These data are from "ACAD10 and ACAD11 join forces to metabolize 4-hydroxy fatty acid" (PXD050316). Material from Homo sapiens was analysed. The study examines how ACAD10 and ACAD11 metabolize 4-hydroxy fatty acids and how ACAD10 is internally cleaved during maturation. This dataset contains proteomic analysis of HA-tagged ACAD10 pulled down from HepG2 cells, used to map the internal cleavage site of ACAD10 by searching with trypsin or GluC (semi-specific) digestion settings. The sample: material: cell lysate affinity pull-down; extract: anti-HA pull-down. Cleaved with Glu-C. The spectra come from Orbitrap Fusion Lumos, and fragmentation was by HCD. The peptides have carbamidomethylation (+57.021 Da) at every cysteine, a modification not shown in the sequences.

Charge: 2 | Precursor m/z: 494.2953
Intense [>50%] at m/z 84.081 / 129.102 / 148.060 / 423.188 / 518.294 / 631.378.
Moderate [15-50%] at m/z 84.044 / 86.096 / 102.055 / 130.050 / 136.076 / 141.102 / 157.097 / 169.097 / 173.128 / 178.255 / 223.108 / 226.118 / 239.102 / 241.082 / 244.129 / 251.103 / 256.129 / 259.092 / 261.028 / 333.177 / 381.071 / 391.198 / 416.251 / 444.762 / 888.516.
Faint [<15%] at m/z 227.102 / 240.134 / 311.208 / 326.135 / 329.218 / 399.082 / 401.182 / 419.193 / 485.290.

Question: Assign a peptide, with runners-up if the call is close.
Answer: VGSIIGKKGE
Confidence in the match: 0.99
Next best: none

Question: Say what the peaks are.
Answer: 148.060 = y1; 333.177 = y3; 518.294 = y5; 631.378 = y6; 416.251 = y8^2; 888.516 = y9; 444.762 = y9^2; 157.097 = b2; 244.129 = b3; 130.050 = y1-H2O; 226.118 = b3-H2O; 129.102 = a2; 485.290 = precursor-H2O^2; 84.044 = E-H2O immonium; 84.081 = K-NH3 immonium; 86.096 = L/I immonium; 102.055 = E immonium

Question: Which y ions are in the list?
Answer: y1, y3, y5, y6, y8 and y9.

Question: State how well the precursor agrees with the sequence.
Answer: That is an error of 0.0 ppm, since the calculated m/z is 494.2953.